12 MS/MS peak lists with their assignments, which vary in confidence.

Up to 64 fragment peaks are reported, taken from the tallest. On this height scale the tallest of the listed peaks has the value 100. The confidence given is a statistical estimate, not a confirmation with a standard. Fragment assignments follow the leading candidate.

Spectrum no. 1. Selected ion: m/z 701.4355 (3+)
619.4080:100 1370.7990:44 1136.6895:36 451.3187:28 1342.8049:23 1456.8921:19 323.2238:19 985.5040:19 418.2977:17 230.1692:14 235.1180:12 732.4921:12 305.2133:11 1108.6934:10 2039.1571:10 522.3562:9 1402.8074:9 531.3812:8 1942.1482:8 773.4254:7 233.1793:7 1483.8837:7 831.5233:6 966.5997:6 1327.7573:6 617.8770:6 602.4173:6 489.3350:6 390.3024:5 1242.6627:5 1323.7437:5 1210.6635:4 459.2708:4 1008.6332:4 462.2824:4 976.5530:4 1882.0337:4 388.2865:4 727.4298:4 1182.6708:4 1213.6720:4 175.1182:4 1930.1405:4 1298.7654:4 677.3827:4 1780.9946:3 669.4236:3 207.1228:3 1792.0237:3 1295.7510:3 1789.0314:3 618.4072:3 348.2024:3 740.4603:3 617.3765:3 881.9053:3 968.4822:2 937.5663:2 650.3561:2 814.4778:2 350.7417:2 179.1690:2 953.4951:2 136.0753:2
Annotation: nothing assigned
Possible identities: unassigned

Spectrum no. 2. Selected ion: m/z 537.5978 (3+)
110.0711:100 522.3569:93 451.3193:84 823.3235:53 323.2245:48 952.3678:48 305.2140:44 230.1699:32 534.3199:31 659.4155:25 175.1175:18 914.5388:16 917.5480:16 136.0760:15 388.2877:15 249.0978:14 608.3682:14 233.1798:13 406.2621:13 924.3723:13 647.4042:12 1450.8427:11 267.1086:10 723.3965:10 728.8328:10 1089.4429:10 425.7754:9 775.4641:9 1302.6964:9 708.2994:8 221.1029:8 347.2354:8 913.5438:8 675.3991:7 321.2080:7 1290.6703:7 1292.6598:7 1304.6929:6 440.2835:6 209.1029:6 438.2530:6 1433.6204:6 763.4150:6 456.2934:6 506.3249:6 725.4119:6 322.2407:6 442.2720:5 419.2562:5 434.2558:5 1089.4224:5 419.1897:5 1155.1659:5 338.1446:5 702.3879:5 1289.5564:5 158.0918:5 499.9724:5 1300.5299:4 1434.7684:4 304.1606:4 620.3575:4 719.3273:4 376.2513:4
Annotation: nothing assigned
Possible identities: not identified

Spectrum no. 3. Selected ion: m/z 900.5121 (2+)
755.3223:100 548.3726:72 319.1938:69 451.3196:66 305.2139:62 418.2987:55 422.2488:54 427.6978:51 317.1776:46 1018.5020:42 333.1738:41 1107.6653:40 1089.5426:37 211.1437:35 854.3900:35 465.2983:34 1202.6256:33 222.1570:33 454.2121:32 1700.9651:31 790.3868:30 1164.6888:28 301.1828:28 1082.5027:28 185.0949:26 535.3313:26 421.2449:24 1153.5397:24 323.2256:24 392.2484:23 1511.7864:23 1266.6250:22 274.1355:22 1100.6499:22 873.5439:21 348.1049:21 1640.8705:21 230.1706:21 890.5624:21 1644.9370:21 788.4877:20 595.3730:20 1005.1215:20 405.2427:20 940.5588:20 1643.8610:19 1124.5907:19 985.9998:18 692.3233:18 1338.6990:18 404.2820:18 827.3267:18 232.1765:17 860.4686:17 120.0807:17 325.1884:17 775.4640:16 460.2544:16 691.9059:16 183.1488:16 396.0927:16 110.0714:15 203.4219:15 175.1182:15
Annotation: nothing assigned
Possible identities: no peptide assigned

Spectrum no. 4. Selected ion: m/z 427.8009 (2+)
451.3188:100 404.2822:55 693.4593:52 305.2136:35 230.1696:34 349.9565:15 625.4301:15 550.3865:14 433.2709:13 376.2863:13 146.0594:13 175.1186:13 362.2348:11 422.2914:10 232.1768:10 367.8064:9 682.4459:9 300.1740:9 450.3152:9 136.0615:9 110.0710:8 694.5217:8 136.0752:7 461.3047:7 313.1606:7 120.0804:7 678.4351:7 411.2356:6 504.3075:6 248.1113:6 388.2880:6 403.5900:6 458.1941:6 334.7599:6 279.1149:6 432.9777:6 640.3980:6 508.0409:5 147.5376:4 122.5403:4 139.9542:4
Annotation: nothing assigned
Possible identities: unassigned

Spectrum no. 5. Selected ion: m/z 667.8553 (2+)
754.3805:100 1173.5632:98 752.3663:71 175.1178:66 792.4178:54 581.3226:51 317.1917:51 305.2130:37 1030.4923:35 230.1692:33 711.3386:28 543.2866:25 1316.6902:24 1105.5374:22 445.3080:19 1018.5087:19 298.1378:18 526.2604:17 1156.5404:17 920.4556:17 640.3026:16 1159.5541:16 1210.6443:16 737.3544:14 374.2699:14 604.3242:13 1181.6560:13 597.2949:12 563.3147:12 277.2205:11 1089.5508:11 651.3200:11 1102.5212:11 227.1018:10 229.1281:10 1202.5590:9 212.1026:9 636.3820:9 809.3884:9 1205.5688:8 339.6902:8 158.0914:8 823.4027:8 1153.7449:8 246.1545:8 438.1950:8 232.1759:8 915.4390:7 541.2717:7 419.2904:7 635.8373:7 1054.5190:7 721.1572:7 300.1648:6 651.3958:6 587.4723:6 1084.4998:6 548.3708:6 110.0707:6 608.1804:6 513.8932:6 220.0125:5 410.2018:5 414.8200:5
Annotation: nothing assigned
Possible identities: not identified

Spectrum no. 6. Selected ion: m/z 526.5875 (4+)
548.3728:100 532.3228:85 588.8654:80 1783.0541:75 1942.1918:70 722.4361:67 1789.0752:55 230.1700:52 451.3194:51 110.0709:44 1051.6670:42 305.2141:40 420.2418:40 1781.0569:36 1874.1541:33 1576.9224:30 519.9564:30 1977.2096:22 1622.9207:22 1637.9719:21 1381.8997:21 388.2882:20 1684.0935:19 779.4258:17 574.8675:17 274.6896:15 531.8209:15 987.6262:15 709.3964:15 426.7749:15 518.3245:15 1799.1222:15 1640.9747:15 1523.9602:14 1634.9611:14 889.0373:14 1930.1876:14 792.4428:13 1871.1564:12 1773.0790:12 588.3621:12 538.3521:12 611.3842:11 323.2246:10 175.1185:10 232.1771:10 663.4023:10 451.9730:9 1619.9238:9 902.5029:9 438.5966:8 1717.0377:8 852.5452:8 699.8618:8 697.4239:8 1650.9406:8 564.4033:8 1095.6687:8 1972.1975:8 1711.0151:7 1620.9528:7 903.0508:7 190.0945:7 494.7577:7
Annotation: 451.3194 = y1 +K[TMTpro]; 538.3521 = y2 +S; 722.4361 = y4 +PS; 1684.0935 = y7 +K[TMTpro]PK[TMTpro]; 420.2418 = b1 +[TMTpro]-D; 852.5452 = b2 +K[TMTpro]; 426.7749 = b2^2+; 1381.8997 = b4 +PK[TMTpro]; 305.2141 = whole tag
Possible identities: {"[TMTpro]-DK[TMTpro]PK[TMTpro]PSSK[TMTpro]": "very likely, 85%"}

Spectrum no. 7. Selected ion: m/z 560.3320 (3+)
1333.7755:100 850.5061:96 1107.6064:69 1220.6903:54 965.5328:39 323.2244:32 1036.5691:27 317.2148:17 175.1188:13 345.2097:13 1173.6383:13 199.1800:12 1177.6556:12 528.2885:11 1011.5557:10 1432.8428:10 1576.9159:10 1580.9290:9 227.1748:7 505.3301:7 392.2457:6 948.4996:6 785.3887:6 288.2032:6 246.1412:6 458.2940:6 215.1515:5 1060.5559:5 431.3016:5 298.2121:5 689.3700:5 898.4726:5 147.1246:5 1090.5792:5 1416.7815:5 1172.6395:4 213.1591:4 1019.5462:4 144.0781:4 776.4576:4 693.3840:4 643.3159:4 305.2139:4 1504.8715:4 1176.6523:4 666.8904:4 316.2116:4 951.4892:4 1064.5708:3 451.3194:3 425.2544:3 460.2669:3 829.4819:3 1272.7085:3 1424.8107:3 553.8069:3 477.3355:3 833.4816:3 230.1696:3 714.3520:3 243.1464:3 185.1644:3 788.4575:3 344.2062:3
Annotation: nothing assigned
Possible identities: no reliable match

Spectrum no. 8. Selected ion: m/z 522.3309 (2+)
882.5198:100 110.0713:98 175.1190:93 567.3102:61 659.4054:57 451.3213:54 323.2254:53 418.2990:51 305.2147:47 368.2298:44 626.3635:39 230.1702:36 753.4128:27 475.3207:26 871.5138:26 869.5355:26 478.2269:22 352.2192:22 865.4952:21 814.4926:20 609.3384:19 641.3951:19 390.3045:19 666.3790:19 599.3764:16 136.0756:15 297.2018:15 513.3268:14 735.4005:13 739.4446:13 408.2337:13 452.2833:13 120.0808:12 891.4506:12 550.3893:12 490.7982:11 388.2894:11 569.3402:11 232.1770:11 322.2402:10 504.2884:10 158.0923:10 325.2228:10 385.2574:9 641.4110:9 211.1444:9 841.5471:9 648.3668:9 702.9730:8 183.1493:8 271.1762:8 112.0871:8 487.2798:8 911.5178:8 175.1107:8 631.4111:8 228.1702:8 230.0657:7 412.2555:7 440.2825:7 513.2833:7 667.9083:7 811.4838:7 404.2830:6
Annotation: nothing assigned
Possible identities: unknown

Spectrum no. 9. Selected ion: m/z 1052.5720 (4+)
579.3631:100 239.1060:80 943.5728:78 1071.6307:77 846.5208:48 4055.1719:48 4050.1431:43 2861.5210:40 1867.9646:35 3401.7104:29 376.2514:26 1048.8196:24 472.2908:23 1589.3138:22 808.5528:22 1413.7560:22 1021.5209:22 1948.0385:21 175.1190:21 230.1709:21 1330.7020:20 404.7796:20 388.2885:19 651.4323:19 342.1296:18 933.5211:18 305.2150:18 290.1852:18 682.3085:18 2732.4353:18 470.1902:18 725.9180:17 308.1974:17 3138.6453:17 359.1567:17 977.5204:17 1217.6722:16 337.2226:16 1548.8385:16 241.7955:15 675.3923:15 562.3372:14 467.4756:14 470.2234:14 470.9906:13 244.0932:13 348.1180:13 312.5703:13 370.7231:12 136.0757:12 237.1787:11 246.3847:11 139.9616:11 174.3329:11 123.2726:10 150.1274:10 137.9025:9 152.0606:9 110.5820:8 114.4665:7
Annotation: 175.1190 = y1 +R; 579.3631 = y5; 290.1852 = y5^2+; 846.5208 = y8 +PAV; 943.5728 = y9 +P; 472.2908 = y9^2+; 1071.6307 = y10 +Q; 376.2514 = b1 +[TMTpro]-A; 808.5528 = b2 +K[TMTpro]; 404.7796 = b2^2+; 1548.8385 = b9; 562.3372 = y5-NH3; 308.1974 = internal PPL; 342.1296 = internal PED; 470.1902 = internal PEDQ; 136.0757 = immonium Y; 305.2150 = whole tag
Possible identities: {"[TMTpro]-AK[TMTpro]PQAEDEAPPRPPLPELYSPEDQPPAVPPLPR": "very likely, 90%"}

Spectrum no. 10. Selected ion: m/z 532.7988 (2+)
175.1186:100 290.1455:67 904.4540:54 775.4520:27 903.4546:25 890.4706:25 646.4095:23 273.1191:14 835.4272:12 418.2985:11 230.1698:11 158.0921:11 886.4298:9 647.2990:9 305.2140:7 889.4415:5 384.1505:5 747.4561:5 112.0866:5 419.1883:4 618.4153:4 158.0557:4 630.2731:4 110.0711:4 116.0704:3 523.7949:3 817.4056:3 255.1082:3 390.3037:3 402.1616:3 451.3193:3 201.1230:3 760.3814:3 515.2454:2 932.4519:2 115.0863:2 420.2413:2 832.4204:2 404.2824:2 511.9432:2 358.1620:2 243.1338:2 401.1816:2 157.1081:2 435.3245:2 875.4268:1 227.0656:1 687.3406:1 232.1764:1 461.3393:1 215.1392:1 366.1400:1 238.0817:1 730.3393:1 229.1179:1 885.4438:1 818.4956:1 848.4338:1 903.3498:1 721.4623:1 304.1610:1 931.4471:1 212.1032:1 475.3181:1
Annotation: nothing assigned
Possible identities: unidentified

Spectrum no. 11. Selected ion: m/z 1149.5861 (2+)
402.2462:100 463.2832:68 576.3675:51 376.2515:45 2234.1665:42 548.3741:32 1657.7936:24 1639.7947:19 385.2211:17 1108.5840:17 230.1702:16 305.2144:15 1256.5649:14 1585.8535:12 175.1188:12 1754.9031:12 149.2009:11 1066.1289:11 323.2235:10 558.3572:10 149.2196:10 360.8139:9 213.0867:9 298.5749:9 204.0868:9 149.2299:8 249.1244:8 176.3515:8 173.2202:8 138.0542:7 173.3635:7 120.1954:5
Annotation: nothing assigned
Possible identities: unassigned

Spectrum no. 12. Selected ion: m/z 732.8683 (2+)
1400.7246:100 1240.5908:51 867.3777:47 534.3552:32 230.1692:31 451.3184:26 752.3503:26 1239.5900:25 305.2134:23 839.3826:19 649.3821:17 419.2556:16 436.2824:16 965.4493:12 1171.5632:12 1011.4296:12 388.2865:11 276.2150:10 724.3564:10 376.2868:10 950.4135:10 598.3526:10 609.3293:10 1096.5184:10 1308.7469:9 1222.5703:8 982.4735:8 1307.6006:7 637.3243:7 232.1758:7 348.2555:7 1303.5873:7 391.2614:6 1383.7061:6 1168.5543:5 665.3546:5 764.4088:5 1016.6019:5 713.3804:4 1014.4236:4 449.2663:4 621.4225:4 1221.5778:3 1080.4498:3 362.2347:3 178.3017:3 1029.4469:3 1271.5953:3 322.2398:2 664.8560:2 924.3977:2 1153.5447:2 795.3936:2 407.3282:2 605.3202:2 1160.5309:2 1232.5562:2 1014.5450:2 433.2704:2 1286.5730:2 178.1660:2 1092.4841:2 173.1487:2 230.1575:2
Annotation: 451.3184 = y1 +K[TMTpro]; 598.3526 = y2 +M[Oxidation]; 713.3804 = y3 +D; 419.2556 = b1 +[TMTpro]-N; 637.3243 = b3 +MS; 752.3503 = b4 +D; 867.3777 = b5 +D; 1014.4236 = b6 +M[Oxidation]; 534.3552 = y2-CH4SO; 649.3821 = y3-CH4SO; 764.4088 = y4-CH4SO; 982.4735 = y6-CH4SO; 1029.4469 = y6-NH3; 950.4135 = b6-CH4SO; 391.2614 = a1; 609.3293 = a3; 839.3826 = a5; 724.3564 = precursor-NH3^2+; 305.2134 = whole tag
Possible identities: {"[TMTpro]-NMSDDM[Oxidation]K[TMTpro]": "toss-up, 60%"}

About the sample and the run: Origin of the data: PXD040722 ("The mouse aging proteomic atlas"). Species of origin: Mus musculus. Proteolysis was carried out with trypsin. Mass spectrometer: Orbitrap Fusion Lumos.